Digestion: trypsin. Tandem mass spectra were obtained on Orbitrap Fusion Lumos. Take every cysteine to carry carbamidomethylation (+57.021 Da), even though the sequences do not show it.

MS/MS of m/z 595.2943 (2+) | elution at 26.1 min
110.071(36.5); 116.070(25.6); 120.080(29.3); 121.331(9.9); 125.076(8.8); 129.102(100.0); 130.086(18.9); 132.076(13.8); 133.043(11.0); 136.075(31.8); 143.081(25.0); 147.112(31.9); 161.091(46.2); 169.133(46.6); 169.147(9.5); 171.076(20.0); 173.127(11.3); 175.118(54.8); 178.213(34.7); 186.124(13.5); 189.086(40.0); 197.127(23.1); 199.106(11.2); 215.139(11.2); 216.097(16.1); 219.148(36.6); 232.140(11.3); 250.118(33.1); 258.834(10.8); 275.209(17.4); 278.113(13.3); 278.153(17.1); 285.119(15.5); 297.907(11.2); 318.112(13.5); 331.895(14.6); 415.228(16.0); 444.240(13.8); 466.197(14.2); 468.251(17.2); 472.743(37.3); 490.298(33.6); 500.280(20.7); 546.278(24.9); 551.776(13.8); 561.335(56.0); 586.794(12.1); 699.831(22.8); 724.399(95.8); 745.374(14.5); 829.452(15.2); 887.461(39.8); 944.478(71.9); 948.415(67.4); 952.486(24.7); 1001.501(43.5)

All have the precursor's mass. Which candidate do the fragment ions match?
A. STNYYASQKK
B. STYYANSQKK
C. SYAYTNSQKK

Selected: A, STNYYASQKK. Count of matched b and y ions: 11 for A, 6 for B and 4 for C.

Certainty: confident, 99%
What each peak is:
m/z 129.10: y1-18
m/z 130.09: y1-17
m/z 136.08: imm. Y
m/z 147.11: y1
m/z 161.09: a2
m/z 171.08: b2-18
m/z 189.09: b2
m/z 275.21: y2
m/z 285.12: b3-18
m/z 415.23: int(ASQK)
m/z 444.24: y7(2+)
m/z 466.20: b4
m/z 490.30: y4
m/z 551.78: y9(2+)
m/z 561.34: y5
m/z 586.79: parent-17(2+)
m/z 724.40: y6
m/z 887.46: y7
m/z 1001.50: y8